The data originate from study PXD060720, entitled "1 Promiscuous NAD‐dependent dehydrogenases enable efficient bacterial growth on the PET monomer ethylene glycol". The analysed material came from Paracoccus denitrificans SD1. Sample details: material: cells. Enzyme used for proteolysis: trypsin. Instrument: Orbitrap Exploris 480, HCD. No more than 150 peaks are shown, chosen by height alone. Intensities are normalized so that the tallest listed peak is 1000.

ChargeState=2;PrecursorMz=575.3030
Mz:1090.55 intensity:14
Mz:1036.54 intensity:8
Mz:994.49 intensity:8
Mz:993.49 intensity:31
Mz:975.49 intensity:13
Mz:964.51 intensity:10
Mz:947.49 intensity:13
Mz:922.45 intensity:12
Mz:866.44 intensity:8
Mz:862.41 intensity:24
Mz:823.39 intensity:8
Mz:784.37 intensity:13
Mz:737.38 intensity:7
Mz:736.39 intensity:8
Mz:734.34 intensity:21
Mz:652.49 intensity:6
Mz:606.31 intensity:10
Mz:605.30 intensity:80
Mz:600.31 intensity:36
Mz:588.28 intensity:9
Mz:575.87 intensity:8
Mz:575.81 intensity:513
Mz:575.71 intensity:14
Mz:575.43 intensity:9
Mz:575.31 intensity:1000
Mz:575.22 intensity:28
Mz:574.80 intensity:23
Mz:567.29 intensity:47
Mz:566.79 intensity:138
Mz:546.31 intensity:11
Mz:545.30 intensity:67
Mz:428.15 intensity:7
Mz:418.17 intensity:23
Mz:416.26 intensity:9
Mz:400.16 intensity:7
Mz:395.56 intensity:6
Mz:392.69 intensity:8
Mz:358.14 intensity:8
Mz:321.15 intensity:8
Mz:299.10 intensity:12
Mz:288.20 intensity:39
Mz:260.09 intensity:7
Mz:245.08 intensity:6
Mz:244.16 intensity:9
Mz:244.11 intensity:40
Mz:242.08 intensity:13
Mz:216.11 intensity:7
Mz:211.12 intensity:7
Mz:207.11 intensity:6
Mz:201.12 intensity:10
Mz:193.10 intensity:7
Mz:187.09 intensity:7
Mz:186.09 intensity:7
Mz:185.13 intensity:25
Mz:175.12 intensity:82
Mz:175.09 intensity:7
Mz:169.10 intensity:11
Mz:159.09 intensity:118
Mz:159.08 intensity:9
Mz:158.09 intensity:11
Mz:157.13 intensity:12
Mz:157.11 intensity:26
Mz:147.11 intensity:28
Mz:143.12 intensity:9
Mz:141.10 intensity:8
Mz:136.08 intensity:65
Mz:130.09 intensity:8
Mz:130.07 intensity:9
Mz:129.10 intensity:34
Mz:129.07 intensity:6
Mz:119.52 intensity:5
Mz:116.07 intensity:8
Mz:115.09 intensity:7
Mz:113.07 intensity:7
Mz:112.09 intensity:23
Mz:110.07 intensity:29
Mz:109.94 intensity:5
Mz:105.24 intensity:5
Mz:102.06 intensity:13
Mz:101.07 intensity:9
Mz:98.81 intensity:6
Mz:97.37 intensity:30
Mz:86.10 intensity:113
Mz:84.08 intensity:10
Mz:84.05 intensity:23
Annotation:
- Imm-E-H2O, 84.05
- Imm-L/I, 86.10
- Imm-Q, 101.07
- Imm-E, 102.06
- Imm-R-NH3, 112.09
- Imm-Y, 136.08
- y1-H2O+, 157.11
- y1-NH3+, 158.09
- y1+, 175.12
- b2-NH3+, 211.12
- DE internal, 245.08
- y2+, 288.20
- y3+, 416.26
- y4+, 545.30
- y4+ isotope, 546.31
- prec-NH3++, 566.79
- prec-NH3++ isotope, 567.29
- prec++, 575.31
- prec++ isotope, 575.81
- b5-NH3+, 588.28
- b5+, 605.30
- b5+ isotope, 606.31
- b6+, 734.34
- y6+, 823.39
- b7+, 862.41
- a8+, 947.49
- b8+, 975.49
- y8+, 993.49
- y8+ isotope, 994.49
Proposed sequence: RAVYDEQLR
Confidence in the match: near certain
Modifications: none | Molecular formula: C49H80N16O16 | Monoisotopic mass: 1148.5938 Da | Explained intensity: 75% | Backbone bonds with an ion: 6 of 8 | Protein: DegT/DnrJ/EryC1/StrS aminotransferase (Pden_3557, A1B7Y3) | Position in protein: 271-279 | Species: Paracoccus denitrificans